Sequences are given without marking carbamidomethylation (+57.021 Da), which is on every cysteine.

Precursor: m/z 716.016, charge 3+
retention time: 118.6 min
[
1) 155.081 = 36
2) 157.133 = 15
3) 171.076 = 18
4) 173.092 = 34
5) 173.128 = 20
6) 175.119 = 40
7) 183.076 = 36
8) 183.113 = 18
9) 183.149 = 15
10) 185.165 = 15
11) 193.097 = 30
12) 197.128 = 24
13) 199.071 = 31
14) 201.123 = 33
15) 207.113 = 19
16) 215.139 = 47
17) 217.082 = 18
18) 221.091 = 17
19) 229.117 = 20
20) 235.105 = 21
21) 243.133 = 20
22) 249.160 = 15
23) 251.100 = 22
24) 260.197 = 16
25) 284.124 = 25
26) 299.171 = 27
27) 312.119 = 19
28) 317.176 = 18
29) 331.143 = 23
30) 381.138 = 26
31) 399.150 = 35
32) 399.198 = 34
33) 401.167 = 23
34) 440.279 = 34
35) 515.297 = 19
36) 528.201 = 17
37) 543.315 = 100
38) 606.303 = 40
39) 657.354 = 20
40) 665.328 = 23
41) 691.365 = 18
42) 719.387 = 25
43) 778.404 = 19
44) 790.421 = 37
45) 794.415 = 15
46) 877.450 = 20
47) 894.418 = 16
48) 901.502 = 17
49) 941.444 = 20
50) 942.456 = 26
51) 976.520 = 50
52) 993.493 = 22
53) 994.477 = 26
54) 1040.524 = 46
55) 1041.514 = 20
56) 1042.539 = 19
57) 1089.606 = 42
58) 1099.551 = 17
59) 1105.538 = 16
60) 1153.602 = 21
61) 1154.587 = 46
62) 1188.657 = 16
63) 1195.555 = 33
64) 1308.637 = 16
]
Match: EAESFMAQVIVM[Oxidation]NHPGEIK, 90%
Mods: oxidation on M12 | Elemental formula: C93H148N24O30S2 | Intensity explained: 34% | Cleavages seen: 7 of 18 | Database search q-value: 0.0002 | Protein match: Elongation factor 1-alpha (G4VAD2) | Species: Schistosoma mansoni | Order not shown by the fragments: E1-E3, S4-V9, N13-H14, P15-E17, I18-K19
Fragment annotation:
543.315,y5
976.520,y9-CH4SO
1040.524,y9
1089.606,y10-CH4SO
606.303,y16^3
183.076,b2-H2O
399.150,b4-H2O
173.092,a2
299.171,internal AQV
284.124,internal PGE
331.143,internal MAQ
1153.602,y10
941.444,y8
877.450,y8-CH4SO
312.119,b3-H2O
260.197,y2
794.415,y7

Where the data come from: Species of origin: Schistosoma mansoni. Sample conditions: material: male posterior third (back end); time: adult, 45 days after mouse infection; sex: male. Proteolysis: trypsin.